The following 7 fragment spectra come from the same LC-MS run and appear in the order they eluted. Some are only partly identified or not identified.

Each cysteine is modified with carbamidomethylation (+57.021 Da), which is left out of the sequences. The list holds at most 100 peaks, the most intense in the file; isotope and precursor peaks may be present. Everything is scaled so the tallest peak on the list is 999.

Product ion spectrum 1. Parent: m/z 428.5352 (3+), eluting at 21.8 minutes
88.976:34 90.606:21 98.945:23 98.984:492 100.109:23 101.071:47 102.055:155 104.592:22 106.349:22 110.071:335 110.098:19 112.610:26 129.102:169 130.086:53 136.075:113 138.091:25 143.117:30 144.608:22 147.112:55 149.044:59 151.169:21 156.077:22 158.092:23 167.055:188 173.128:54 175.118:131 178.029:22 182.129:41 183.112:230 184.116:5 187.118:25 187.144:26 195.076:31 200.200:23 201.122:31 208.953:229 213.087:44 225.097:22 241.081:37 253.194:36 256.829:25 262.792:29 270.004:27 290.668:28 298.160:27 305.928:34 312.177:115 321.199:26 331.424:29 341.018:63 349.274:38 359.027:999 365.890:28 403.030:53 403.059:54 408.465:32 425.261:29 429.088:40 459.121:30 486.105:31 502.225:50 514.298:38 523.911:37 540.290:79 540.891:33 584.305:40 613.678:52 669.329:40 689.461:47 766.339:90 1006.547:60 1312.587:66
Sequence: QVEEEEDIHR, favoured, 65%; another sequence or form, outside chance, 35%
Observed mass: 1282.584 Da
Fragment matches: 175.118 y(1); 312.177 y(2); 425.261 y(3); 540.290 y(4); 669.329 y(5); 158.092 y(1)-NH3; 101.071 a(1); 102.055 imm(E); 110.071 imm(H)

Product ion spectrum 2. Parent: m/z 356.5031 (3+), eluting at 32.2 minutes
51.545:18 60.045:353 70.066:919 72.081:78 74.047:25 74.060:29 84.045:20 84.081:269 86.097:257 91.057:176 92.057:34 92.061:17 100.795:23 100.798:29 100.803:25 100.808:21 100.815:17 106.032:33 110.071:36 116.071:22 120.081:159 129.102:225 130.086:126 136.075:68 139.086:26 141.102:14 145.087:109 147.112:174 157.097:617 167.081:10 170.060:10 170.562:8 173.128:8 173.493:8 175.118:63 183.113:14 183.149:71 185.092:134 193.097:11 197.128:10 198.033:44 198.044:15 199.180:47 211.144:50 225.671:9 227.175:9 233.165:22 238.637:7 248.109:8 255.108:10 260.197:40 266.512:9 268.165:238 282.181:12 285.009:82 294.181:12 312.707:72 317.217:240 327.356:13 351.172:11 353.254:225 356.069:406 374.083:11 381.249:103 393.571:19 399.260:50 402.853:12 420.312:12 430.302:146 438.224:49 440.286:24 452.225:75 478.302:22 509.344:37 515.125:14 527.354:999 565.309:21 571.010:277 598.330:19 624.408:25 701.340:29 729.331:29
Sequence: unknown
Observed mass: 1066.487 Da

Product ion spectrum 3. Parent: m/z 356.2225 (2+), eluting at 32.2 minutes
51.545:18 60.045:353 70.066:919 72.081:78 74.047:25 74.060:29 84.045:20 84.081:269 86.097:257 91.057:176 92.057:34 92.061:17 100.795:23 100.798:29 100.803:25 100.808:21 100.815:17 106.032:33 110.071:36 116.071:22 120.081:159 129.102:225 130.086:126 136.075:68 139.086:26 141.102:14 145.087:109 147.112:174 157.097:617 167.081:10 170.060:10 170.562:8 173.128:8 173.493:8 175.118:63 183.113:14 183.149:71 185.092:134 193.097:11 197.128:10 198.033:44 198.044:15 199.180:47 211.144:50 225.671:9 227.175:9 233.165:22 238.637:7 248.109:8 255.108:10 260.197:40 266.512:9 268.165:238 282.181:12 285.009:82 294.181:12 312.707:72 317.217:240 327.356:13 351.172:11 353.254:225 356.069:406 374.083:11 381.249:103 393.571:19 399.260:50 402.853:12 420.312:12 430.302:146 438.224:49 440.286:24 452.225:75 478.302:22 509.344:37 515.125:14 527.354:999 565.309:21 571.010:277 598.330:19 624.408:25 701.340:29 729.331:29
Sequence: SPPLGLK, probable, 95%
Theoretical neutral mass: 710.4327 Da | Observed mass: 710.430 Da
Fragment matches: 147.112 y(1); 260.197 y(2); 317.217 y(3); 430.302 y(4); 527.354 y(5); 624.408 y(6); 312.707 y(6)(2+); 185.092 b(2); 129.102 y(1)-H2O; 130.086 y(1)-NH3; 167.081 b(2)-H2O; 60.045 a(1); 157.097 a(2); 183.149 internal PL-CO; 211.144 internal PL; 268.165 internal PLG; 381.249 internal PLGL; 478.302 internal PPLGL; 70.066 imm(P); 84.081 imm(K-NH3); 86.097 imm(L/I)

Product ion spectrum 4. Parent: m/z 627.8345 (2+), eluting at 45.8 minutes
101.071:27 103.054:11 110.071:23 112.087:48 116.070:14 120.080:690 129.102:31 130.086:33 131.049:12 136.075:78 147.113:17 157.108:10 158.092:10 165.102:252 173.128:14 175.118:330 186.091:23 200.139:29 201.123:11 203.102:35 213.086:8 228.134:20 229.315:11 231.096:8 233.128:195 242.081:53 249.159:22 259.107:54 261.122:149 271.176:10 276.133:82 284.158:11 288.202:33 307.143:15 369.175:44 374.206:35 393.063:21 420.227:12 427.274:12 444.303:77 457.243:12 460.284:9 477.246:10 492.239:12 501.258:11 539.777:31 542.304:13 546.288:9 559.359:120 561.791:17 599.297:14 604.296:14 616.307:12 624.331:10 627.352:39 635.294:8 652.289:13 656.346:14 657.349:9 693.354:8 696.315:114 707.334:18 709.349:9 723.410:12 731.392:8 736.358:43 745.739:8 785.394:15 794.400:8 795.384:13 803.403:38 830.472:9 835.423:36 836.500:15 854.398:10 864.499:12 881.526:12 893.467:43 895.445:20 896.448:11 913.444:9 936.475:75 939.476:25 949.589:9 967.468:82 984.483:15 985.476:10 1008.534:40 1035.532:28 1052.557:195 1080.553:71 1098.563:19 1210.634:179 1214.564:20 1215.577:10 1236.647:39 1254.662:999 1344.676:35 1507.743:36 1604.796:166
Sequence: not identified
Observed mass: 1253.654 Da

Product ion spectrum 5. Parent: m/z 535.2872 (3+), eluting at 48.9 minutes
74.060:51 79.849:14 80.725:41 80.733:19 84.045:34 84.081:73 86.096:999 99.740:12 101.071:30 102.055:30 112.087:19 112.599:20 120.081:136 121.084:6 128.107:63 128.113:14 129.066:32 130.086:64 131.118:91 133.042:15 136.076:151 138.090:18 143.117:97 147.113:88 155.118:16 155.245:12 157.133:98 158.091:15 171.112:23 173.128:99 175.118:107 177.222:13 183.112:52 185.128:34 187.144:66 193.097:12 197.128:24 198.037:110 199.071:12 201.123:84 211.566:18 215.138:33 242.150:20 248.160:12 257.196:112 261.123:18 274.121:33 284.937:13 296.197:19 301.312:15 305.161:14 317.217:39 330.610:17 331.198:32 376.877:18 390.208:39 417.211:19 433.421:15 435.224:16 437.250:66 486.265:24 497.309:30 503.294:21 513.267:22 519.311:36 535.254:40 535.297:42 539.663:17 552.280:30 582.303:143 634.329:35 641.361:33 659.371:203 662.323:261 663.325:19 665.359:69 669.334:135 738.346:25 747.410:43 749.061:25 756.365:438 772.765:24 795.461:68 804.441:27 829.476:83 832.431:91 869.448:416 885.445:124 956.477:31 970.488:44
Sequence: unidentified
Observed mass: 1602.840 Da
A peptide near this m/z would explain some peaks: RPYTSGLGLENVGIK (3+), giving 147.113 y(1); 317.217 y(3); 659.371 y(6); 662.323 b(6); 829.476 y(8); 832.431 b(8)

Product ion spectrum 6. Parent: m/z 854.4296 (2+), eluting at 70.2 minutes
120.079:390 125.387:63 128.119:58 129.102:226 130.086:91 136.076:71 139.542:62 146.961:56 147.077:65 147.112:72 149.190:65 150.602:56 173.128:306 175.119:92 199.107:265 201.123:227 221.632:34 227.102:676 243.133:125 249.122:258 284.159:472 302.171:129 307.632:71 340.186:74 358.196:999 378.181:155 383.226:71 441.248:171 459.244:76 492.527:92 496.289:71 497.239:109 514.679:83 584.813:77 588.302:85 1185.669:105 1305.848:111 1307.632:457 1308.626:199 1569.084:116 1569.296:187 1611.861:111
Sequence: unidentified
Observed mass: 1706.845 Da

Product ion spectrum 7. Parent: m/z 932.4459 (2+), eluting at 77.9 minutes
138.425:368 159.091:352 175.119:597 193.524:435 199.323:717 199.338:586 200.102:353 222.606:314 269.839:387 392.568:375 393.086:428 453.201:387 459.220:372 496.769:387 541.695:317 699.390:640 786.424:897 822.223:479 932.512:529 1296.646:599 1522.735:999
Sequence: no peptide assigned
Observed mass: 1862.877 Da

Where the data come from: Source species: Schistosoma mansoni. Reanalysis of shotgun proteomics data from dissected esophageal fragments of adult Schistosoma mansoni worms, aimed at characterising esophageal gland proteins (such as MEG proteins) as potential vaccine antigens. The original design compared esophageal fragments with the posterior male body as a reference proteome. Conditions of this sample: material: esophageal fragment of adult worm; time: adult, 45 days after mouse infection. The digesting enzyme was trypsin. Spectra from Q Exactive HF.